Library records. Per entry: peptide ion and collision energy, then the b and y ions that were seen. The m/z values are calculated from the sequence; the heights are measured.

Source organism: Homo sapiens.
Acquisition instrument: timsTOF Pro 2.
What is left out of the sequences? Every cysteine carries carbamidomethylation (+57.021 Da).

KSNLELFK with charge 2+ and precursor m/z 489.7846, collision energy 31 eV
294.181	100	y2
407.265	75	y3
536.308	85	y4
572.304	76	b5
649.392	58	y5
685.388	47	b6
763.435	63	y6
832.456	91	b7
850.467	91	y7

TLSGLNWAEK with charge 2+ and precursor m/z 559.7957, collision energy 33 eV
347.193	67	y3
533.272	52	y4
817.420	51	y7
843.436	49	b8
904.452	100	y8
1017.536	52	y9

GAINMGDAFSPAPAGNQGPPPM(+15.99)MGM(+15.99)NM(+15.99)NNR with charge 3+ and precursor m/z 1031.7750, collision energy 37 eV
487.233	44	b5
550.240	32	y4
659.282	28	b7
719.291	100	y12(2+)
730.319	46	b8
747.801	35	y13(2+)
811.319	37	y6
868.340	16	y7
877.387	17	b9
897.363	36	y16(2+)
964.419	38	b10
981.408	80	y18(2+)
999.380	35	y8
1065.453	27	y20(2+)
1108.969	52	y21(2+)
1132.509	27	b12
1182.503	57	y22(2+)
1340.521	31	y11
1357.620	21	b15
1494.596	21	y13
1599.722	17	b17